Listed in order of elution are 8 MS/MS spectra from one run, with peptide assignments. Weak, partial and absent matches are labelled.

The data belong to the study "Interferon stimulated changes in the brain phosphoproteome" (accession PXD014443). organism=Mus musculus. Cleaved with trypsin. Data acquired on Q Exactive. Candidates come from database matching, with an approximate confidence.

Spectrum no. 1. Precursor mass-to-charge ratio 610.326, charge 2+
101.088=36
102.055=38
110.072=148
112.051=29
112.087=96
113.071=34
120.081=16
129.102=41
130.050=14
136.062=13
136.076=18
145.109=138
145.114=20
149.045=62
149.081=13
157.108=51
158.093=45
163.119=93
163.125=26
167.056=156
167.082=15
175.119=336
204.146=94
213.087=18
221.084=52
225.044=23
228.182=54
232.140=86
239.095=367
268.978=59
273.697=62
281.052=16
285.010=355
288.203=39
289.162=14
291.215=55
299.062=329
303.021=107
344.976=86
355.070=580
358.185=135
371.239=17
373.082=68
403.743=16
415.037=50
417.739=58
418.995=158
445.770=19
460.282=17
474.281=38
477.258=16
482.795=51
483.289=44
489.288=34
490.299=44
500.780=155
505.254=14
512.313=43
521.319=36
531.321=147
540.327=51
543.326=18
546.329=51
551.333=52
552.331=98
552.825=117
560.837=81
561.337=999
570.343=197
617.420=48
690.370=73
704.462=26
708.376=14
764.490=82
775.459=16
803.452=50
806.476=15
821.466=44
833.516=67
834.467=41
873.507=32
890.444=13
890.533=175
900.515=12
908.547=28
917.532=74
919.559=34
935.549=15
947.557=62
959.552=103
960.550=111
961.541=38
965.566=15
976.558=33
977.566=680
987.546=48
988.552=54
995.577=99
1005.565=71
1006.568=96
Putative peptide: [iTRAQ4plex]-SGS[Phospho]FGK[iTRAQ4plex]LR, probability 99%
Chemical formula: C45[13C]6H87N14[15N]2O16P
Calculated mass: 1218.6366 Da
Cleavages seen: 6 of 7
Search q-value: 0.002
Source protein: Kinesin light chain 2 (Klc2, O88448)
Order taken from the database: G5-K6
Ions assigned:
- 112.09: imm R-17
- 120.08: imm F
- 145.11: tag ion
- 157.11: y1-18
- 158.09: y1-17
- 175.12: y1
- 204.15: a1
- 232.14: b1
- 288.20: y2
- 289.16: b2
- 358.19: b3-98
- 417.74: b6-98^2
- 445.77: y7-98^2
- 474.28: b7-98^2
- 505.25: b4-98
- 561.34: prec-98^2
- 617.42: y4
- 764.49: y5
- 833.52: y6-98
- 834.47: b6-98
- 890.53: y7-98
- 947.56: b7-98

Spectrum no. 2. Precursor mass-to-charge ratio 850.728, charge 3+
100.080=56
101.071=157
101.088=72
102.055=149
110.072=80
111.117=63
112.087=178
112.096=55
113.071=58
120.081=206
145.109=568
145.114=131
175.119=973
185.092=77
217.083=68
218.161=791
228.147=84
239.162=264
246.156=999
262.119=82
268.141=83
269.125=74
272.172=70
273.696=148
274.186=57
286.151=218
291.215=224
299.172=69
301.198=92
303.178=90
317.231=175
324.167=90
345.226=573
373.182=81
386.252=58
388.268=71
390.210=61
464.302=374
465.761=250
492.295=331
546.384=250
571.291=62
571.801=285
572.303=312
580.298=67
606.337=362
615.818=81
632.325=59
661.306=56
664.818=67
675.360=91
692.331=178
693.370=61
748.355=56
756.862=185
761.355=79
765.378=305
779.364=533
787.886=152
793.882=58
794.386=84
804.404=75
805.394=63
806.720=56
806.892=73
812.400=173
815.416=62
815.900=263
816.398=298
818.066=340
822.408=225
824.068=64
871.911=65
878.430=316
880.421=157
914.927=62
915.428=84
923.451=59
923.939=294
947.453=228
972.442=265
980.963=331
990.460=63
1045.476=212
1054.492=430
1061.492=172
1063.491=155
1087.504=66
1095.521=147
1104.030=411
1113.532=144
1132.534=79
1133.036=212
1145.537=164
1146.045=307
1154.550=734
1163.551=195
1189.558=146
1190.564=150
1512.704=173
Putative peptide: [iTRAQ4plex]-TVFNSETPSRQNS[Phospho]VSSNTSQR, probability 99%
Chemical formula: C97[13C]3H165N33[15N]O42P
Calculated mass: 2549.1629 Da
Cleavages seen: 13 of 20
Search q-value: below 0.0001
Source protein: Target of Myb1 membrane trafficking protein (Tom1, O88746)
Order taken from the database: T7-R10, Q11-S13, S16-T18
Ions assigned:
- 101.07: imm Q
- 102.06: imm E
- 112.09: imm R-17
- 120.08: imm F
- 145.11: tag ion
- 175.12: y1
- 185.09: PS internal
- 217.08: SE internal
- 218.16: a1
- 246.16: b1
- 262.12: FN internal
- 286.15: y2-17
- 303.18: y2
- 317.23: a2
- 345.23: b2
- 373.18: y3-17
- 390.21: y3
- 464.30: a3
- 492.30: b3
- 606.34: b4
- 632.33: b10^2
- 675.36: b5-18
- 692.33: y6
- 693.37: b5
- 761.36: y7-18
- 765.38: y14-98^2
- 779.36: y7
- 787.89: b13-98^2
- 804.40: b6-18
- 815.90: y15-98^2
- 816.40: y15-98^2 iso1
- 818.07: prec-98^3
- 822.41: b6
- 878.43: y8
- 880.42: y16-98^2
- 923.94: y17-98^2
- 947.45: y9-98
- 980.96: y18-98^2
- 1054.49: y19-98^2
- 1061.49: y10-98
- 1104.03: y20-98^2
- 1189.56: y11-98
- 1190.56: y11-98 iso1

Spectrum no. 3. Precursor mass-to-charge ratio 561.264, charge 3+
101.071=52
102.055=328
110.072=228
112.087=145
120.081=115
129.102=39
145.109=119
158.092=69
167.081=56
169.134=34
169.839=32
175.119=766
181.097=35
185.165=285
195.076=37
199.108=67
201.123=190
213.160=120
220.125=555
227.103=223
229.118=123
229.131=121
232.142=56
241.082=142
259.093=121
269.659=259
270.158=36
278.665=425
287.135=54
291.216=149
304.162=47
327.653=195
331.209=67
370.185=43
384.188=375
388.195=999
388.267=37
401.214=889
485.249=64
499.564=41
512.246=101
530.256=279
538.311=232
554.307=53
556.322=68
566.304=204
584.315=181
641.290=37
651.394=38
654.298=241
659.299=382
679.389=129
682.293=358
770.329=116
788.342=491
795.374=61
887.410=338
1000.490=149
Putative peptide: [iTRAQ4plex]-SSS[Phospho]PVLVEEEPER, probability 75% or [iTRAQ4plex]-SS[Phospho]SPVLVEEEPER, probability 20%
These differ only in where the modification sits.
Source protein: Phosphatase and actin regulator 4 (Phactr4, Q501J7)
Ions assigned, taking the likeliest candidate:
- 102.06: imm E
- 112.09: imm R-17
- 145.11: tag ion
- 158.09: y1-17
- 175.12: y1
- 185.17: VL-28 internal
- 199.11: EP-28 internal
- 201.12: VE-28 internal
- 213.16: VL internal
- 227.10: EP internal
- 229.12: VE internal
- 232.14: b1
- 241.08: EE-18 internal
- 259.09: EE internal
- 287.14: y2-17
- 304.16: y2
- 384.19: y3-17
- 388.20: b3-98
- 401.21: y3
- 485.25: b4-98
- 512.25: y4-18
- 530.26: y4
- 584.32: b5-98
- 641.29: y5-18
- 654.30: a5
- 659.30: y5
- 682.29: b5
- 770.33: y6-18
- 788.34: y6
- 795.37: b6
- 887.41: y7
- 1000.49: y8

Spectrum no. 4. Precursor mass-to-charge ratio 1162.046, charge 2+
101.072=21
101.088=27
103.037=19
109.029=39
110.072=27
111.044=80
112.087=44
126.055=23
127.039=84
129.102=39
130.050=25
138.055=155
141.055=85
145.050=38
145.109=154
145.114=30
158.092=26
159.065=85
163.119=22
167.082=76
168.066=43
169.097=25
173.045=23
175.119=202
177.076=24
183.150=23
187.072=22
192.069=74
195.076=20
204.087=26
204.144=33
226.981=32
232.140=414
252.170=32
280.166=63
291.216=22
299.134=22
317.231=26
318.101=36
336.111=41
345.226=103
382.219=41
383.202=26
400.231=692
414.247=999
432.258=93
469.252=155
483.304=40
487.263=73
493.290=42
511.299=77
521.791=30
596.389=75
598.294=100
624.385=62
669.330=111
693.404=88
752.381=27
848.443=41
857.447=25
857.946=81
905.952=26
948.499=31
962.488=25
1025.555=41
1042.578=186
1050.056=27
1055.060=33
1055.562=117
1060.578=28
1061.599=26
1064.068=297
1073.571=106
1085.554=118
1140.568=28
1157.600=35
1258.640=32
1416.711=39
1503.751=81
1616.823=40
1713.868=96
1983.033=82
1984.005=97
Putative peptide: [iTRAQ4plex]-SLS[Phospho]PLSGTTDTK[iTRAQ4plex]AES[Phospho]PAGR, probability 98%
Chemical formula: C85[13C]6H157N25[15N]2O39P2
Calculated mass: 2322.0749 Da
Cleavages seen: 4 of 18
Source protein: Apoptotic chromatin condensation inducer in the nucleus (Acin1, Q9JIX8)
Order taken from the database: S3-S15, P16-G18
Ions assigned:
- 112.09: imm R-17
- 145.11: tag ion
- 158.09: y1-17
- 169.10: PA internal
- 175.12: y1
- 204.14: a1
- 232.14: b1
- 317.23: a2
- 345.23: b2
- 382.22: y4-18
- 383.20: y4-17
- 400.23: y4
- 414.25: b3-98
- 469.25: y5-98
- 511.30: b4-98
- 521.79: y9-98^2
- 598.29: y6-98
- 624.39: b5-98
- 669.33: y7-98
- 752.38: y14-98^2
- 857.45: y16-98^2
- 1042.58: y9-98
- 1085.55: b10-98
- 1157.60: y10-98
- 1258.64: y11-98
- 1416.71: y13-98
- 1503.75: y14-98
- 1616.82: y15-98

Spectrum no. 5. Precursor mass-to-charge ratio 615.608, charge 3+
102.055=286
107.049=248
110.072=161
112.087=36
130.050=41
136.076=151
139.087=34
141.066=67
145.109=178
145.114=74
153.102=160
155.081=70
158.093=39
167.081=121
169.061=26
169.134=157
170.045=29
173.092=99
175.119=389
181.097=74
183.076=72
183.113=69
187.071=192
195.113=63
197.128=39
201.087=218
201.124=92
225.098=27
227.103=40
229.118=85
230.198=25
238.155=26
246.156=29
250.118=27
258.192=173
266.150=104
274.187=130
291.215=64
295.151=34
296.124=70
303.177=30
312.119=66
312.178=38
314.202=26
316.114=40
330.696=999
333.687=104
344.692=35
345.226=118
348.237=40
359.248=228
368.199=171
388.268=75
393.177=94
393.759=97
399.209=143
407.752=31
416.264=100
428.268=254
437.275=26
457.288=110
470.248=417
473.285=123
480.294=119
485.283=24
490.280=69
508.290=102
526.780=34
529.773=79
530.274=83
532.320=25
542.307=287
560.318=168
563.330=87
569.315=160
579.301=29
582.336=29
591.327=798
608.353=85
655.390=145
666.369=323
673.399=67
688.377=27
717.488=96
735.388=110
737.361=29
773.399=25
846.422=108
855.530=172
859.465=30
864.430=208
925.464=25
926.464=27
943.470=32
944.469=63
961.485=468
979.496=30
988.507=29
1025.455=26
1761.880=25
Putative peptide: [iTRAQ4plex]-ISYT[Phospho]PPES[Phospho]PVASHR, probability 99%
Chemical formula: C72[13C]3H119N20[15N]O29P2
Calculated mass: 1843.8029 Da
Cleavages seen: 9 of 13
Source protein: Transcription factor ETV6 (Etv6, P97360)
Order taken from the database: T4-S8
Ions assigned:
- 102.06: imm E
- 110.07: imm H
- 112.09: imm R-17
- 136.08: imm Y
- 145.11: tag ion
- 158.09: y1-17
- 175.12: y1
- 230.20: a1
- 258.19: b1
- 295.15: y2-17
- 312.18: y2
- 333.69: y6^2
- 345.23: b2
- 368.20: y7-98^2
- 399.21: y3
- 470.25: y4
- 480.29: a3
- 490.28: b3-18
- 508.29: b3
- 529.77: y10-98^2
- 530.27: y10-98^2 iso1
- 569.32: y5
- 591.33: b4-98
- 666.37: y6
- 688.38: b5-98
- 735.39: y7-98
- 864.43: y8-98
- 961.49: y9-98

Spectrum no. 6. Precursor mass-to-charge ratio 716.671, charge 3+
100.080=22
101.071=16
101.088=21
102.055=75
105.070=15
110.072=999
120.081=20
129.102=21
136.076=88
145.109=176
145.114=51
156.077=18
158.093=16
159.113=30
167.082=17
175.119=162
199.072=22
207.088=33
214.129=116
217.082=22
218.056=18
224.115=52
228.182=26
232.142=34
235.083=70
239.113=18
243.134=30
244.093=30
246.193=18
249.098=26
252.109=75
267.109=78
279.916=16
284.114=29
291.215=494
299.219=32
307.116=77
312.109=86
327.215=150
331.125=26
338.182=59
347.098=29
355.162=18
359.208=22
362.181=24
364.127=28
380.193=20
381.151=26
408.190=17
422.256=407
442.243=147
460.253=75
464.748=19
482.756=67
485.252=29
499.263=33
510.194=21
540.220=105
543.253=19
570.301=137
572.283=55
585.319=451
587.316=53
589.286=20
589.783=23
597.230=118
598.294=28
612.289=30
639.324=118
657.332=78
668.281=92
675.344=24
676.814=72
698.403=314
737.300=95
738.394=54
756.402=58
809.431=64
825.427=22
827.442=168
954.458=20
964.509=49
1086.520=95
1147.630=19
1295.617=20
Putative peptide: [iTRAQ4plex]-S[Phospho]LDGASVSENHEIYMK[iTRAQ4plex], probability 99%
Chemical formula: C83[13C]6H143N22[15N]2O33PS
Calculated mass: 2146.9850 Da
Cleavages seen: 9 of 15
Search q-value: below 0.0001
Order taken from the database: L2-D3, G4-A5, S6-N10
Ions assigned:
- 102.06: imm E
- 110.07: imm H
- 136.08: imm Y
- 145.11: tag ion
- 199.07: SE-18 internal
- 217.08: SE internal
- 224.12: NH-28 internal
- 239.11: HE-28 internal
- 243.13: EI internal
- 244.09: EN internal
- 249.10: HE-18 internal
- 252.11: NH internal
- 267.11: HE internal
- 284.11: a1
- 291.22: y1
- 312.11: b1
- 327.22: b2-98
- 331.13: SEN internal
- 362.18: HEI-18 internal
- 380.19: HEI internal
- 381.15: ENH internal
- 422.26: y2
- 442.24: b3-98
- 482.76: y6^2
- 499.26: b4-98
- 510.19: ENHE internal
- 540.22: b3
- 543.25: HEIY internal
- 570.30: b5-98
- 585.32: y3
- 612.29: b11-98^2
- 657.33: b6-98
- 668.28: b5
- 676.81: b12-98^2
- 698.40: y4
- 737.30: b6-18
- 756.40: b7-98
- 809.43: y5-18
- 827.44: y5
- 964.51: y6
- 1086.52: b10-98

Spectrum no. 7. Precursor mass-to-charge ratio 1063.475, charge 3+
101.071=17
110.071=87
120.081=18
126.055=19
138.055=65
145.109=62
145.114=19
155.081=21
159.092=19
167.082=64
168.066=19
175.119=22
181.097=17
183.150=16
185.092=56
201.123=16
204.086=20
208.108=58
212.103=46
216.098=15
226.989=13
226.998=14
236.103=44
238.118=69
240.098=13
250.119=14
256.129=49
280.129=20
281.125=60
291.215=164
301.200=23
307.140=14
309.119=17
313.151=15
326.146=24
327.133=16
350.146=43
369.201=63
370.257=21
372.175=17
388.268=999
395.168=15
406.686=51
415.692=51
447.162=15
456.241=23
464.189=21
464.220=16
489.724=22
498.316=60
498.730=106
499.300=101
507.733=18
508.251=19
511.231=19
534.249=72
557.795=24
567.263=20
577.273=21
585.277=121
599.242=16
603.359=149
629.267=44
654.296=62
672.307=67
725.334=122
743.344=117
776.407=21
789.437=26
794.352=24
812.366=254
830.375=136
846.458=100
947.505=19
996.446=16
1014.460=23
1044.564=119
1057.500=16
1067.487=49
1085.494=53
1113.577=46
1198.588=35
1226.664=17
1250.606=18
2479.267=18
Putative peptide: [iTRAQ4plex]-SHSESASPSALSSS[Phospho]PNNLS[Phospho]PTGWSQPK[iTRAQ4plex], probability 65% or [iTRAQ4plex]-SHSESASPSALS[Phospho]SSPNNLS[Phospho]PTGWSQPK[iTRAQ4plex], probability 15% or [iTRAQ4plex]-SHSESASPSALSS[Phospho]SPNNLS[Phospho]PTGWSQPK[iTRAQ4plex], probability 15%
These differ only in where the modification sits.
Source protein: RAF proto-oncogene serine/threonine-protein kinase (Raf1, Q99N57)
Ions assigned, taking the likeliest candidate:
- 101.07: imm Q
- 110.07: imm H
- 145.11: tag ion
- 159.09: imm W
- 167.08: SP-18 internal
- 185.09: SP internal
- 201.12: LS internal
- 212.10: PN internal
- 216.10: SQ internal
- 238.12: ASP-18 internal
- 256.13: ASP internal
- 291.22: y1
- 313.15: SQP internal
- 326.15: PNN internal
- 369.20: b2
- 370.26: y2-18
- 372.18: b6^2
- 388.27: y2
- 406.69: b7-18^2
- 415.69: b7^2
- 464.22: b8^2
- 498.32: y3-18
- 498.73: b9-18^2
- 499.30: y3-17
- 507.73: b9^2
- 534.25: b10-18^2
- 567.26: b4-18
- 585.28: b4
- 603.36: y4
- 654.30: b5-18
- 672.31: b5
- 725.33: b6-18
- 743.34: b6
- 776.41: y13-98^2
- 789.44: y5
- 812.37: b7-18
- 830.38: b7
- 846.46: y6
- 947.51: y7
- 996.45: b9-18
- 1014.46: b9
- 1044.56: y8
- 1057.50: a10
- 1067.49: b10-18
- 1085.49: b10
- 1113.58: y9-98
- 1198.59: b11
- 1226.66: y10-98

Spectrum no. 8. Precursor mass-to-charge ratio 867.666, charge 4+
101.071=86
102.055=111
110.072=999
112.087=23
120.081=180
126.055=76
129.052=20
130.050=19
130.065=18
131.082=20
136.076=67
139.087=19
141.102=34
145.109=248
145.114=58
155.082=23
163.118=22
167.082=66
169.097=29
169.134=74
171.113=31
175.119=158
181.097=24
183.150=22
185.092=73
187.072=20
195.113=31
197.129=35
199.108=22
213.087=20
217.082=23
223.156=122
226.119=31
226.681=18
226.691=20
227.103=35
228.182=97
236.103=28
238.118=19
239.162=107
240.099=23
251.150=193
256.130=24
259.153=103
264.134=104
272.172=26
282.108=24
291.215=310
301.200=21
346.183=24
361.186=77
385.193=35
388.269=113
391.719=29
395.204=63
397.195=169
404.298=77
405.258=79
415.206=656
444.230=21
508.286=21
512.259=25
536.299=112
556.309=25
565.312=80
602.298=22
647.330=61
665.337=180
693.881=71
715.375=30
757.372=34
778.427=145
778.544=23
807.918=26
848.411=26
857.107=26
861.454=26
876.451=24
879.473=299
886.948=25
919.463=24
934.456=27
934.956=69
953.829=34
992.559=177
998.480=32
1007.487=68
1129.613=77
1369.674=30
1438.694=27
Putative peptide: [iTRAQ4plex]-NSS[Phospho]PPPS[Phospho]PNK[iTRAQ4plex]NNNAVDSGIHLTIEMNK[iTRAQ4plex], probability 95%
Chemical formula: C132[13C]9H233N40[15N]3O52P2S
Calculated mass: 3466.6319 Da
Cleavages seen: 11 of 26
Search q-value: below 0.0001
Source protein: Plasma membrane calcium-transporting ATPase 1 (Atp2b1, G5E829)
Order taken from the database: S3-D16, S17-I19
Ions assigned:
- 102.06: imm E
- 110.07: imm H
- 145.11: tag ion
- 171.11: AV internal
- 195.11: PP internal
- 223.16: IH-28 internal
- 251.15: IH internal
- 259.15: b1
- 291.22: y1
- 346.18: b2
- 395.20: SGIH internal
- 405.26: y2
- 415.21: b3-98
- 512.26: b4-98
- 536.30: y3
- 556.31: y8-18^2
- 565.31: y8^2
- 647.33: y4-18
- 665.34: y4
- 693.88: y11^2
- 778.43: y5
- 879.47: y6
- 934.96: b15-98^2
- 992.56: y7
- 1129.61: y8